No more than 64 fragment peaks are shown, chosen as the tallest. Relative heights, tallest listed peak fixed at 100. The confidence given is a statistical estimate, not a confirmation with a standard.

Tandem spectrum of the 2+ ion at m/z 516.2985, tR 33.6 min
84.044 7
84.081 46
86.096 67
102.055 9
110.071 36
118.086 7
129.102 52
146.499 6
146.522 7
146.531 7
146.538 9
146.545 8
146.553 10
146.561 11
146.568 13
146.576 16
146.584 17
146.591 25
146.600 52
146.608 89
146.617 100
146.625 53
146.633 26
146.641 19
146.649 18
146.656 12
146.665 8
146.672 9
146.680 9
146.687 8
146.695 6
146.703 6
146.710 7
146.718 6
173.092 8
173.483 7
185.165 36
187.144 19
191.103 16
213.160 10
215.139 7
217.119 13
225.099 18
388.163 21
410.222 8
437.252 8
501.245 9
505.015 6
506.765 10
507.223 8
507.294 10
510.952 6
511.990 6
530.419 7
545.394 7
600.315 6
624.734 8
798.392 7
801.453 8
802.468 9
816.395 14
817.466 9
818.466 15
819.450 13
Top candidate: VLSHYIKTA, probability 0.90
PTMs: none
Formula: C48H78N12O13
Calculated monoisotopic mass: 1030.5811 Da
Share of listed intensity explained: 23%
Bond coverage: 4 of 8
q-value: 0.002
Source protein: Ras-specific guanine nucleotide-releasing factor RalGPS2 (RALGPS2, Q86X27)
Location: 120-128
Species: Homo sapiens
Precursor neutral mass: 1030.582 Da
Residues whose order the peaks leave open: V1-L2, S3-H4, I6-K7, T8-A9
Explained peaks:
- imm(K-NH3), 84.08
- imm(L/I), 86.10
- imm(H), 110.07
- y(2)-H2O, 173.09
- a(2), 185.17
- y(2), 191.10
- b(2), 213.16
- y(7)(2+), 410.22
- b(4), 437.25
- parent-H2O(2+), 507.29
- b(5), 600.32

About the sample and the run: The sample under study is from Homo sapiens. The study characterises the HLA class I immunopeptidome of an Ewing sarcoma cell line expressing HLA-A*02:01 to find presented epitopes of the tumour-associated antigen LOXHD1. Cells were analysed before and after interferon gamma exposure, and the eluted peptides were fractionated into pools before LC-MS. Sample details: run type: fraction series; strain: SK-N-MC expressing HLA-A*02:01; material: cells; health: Ewing sarcoma; treatment: interferon gamma; dose: 100 IU/mL; time: 24 h; extract: HLA class I peptides (bb7.2 immunoprecipitation); fraction: 3. A protease was not used on the sample before the peptides were measured. Setup: Orbitrap Fusion, HCD.